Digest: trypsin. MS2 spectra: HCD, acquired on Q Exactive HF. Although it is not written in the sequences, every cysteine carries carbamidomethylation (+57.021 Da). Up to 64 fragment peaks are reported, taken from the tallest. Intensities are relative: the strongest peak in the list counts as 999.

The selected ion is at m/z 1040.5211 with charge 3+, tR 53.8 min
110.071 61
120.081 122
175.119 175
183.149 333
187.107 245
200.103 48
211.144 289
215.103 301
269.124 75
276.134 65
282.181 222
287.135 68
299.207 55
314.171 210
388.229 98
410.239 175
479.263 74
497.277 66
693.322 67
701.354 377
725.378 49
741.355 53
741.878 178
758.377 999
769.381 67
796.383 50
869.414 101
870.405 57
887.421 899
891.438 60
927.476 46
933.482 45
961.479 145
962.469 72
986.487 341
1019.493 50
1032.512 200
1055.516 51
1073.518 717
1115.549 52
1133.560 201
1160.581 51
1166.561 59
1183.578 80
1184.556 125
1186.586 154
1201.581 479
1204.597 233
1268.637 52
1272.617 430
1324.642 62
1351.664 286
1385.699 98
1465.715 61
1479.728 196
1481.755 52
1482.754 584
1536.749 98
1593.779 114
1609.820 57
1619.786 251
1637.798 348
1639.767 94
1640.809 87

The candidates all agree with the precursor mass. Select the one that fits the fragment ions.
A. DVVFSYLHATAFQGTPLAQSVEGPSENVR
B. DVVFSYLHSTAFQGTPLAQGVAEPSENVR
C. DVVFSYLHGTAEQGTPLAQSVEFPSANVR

Answer: A
b and y ions matched: 23 for A, 6 for B and 5 for C.

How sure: 99%
Explained peaks:
m/z 758.377: y7
m/z 887.421: y8
m/z 1073.518: y10
m/z 1482.754: y14
m/z 1201.581: y11
m/z 1272.617: y12
m/z 701.354: y6
m/z 1637.798: b15
m/z 986.487: y9
m/z 183.149: internal-PL-CO
m/z 215.103: b2
m/z 211.144: internal-PL
m/z 1351.664: b12
m/z 1619.786: b15-H2O
m/z 187.107: a2
m/z 1204.597: b11
m/z 282.181: internal-PLA
m/z 314.171: b3
m/z 1133.560: b10
m/z 1032.512: b9
m/z 1479.728: b13
m/z 741.878: y14 2+
m/z 410.239: internal-PLAQ
m/z 175.119: y1
m/z 1186.586: b11-H2O
m/z 961.479: b8
m/z 1184.556: y11-NH3
m/z 120.081: Imm-F
m/z 869.414: y8-H2O
m/z 1385.699: y13
m/z 388.229: y3
m/z 1536.749: b14
m/z 1640.809: y16
m/z 1183.578: y11-H2O
m/z 269.124: internal-QGT-H2O
m/z 287.135: internal-QGT
m/z 693.322: b6-H2O
m/z 276.134: internal-FQ
m/z 1465.715: y14-NH3
m/z 110.071: Imm-H
m/z 741.355: y7-NH3
m/z 1115.549: b10-H2O
m/z 1055.516: y10-H2O
m/z 200.103: internal-AQ
m/z 933.482: a8